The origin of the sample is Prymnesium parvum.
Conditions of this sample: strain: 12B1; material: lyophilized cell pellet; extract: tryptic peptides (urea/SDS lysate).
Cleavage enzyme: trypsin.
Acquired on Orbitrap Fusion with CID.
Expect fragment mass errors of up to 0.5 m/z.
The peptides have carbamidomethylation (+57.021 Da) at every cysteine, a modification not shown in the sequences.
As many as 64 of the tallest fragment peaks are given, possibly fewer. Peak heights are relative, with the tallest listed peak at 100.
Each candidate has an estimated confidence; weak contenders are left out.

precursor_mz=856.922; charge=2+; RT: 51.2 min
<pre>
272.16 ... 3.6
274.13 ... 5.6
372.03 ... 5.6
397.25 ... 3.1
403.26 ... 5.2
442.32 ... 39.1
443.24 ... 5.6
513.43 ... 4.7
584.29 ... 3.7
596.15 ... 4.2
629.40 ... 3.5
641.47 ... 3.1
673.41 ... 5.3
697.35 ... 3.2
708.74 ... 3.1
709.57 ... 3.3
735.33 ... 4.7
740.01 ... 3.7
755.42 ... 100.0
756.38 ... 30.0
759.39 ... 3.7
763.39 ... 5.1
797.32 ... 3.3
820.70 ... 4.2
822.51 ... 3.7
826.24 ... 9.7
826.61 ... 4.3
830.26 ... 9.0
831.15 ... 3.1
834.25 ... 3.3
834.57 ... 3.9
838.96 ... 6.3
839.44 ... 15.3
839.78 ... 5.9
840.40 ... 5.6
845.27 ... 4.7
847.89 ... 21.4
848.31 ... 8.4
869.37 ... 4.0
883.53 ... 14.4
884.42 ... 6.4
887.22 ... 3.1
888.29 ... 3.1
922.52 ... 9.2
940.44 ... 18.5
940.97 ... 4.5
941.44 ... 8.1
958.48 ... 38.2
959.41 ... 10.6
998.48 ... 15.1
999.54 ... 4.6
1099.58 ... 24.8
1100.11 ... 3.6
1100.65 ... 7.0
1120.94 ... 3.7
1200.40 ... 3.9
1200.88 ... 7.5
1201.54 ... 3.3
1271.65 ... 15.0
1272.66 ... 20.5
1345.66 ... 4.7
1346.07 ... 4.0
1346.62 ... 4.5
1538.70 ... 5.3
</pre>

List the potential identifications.
LGEAAATTDGAPSEPAVR, 0.99

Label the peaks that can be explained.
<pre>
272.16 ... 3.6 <a3>
274.13 ... 5.6 <y2>
372.03 ... 5.6 <none>
397.25 ... 3.1 <none>
403.26 ... 5.2 <none>
442.32 ... 39.1 <y4 or b5>
443.24 ... 5.6 <none>
513.43 ... 4.7 <b6>
584.29 ... 3.7 <none>
596.15 ... 4.2 <none>
629.40 ... 3.5 <none>
641.47 ... 3.1 <none>
673.41 ... 5.3 <none>
697.35 ... 3.2 <b8-H2O>
708.74 ... 3.1 <none>
709.57 ... 3.3 <none>
735.33 ... 4.7 <none>
740.01 ... 3.7 <none>
755.42 ... 100.0 <y7>
756.38 ... 30.0 <y7 isotope>
759.39 ... 3.7 <none>
763.39 ... 5.1 <none>
797.32 ... 3.3 <none>
820.70 ... 4.2 <none>
822.51 ... 3.7 <none>
826.24 ... 9.7 <none>
826.61 ... 4.3 <y8>
830.26 ... 9.0 <b9>
831.15 ... 3.1 <b9 isotope>
834.25 ... 3.3 <none>
834.57 ... 3.9 <none>
838.96 ... 6.3 <none>
839.44 ... 15.3 <none>
839.78 ... 5.9 <none>
840.40 ... 5.6 <none>
845.27 ... 4.7 <none>
847.89 ... 21.4 <precursor-H2O^2>
848.31 ... 8.4 <none>
869.37 ... 4.0 <b10-H2O>
883.53 ... 14.4 <y9>
884.42 ... 6.4 <y9 isotope>
887.22 ... 3.1 <none>
888.29 ... 3.1 <none>
922.52 ... 9.2 <none>
940.44 ... 18.5 <b11-H2O>
940.97 ... 4.5 <none>
941.44 ... 8.1 <none>
958.48 ... 38.2 <b11>
959.41 ... 10.6 <b11 isotope>
998.48 ... 15.1 <y10>
999.54 ... 4.6 <y10 isotope>
1099.58 ... 24.8 <y11>
1100.11 ... 3.6 <none>
1100.65 ... 7.0 <none>
1120.94 ... 3.7 <none>
1200.40 ... 3.9 <none>
1200.88 ... 7.5 <none>
1201.54 ... 3.3 <none>
1271.65 ... 15.0 <y13 or b14>
1272.66 ... 20.5 <none>
1345.66 ... 4.7 <none>
1346.07 ... 4.0 <none>
1346.62 ... 4.5 <none>
1538.70 ... 5.3 <b17>
</pre>

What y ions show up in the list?
y2, y7, y8, y9, y10 and y11.

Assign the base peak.
That peak, m/z 755.42, is y7: the last 7 residues (PSEPAVR), charge 1+.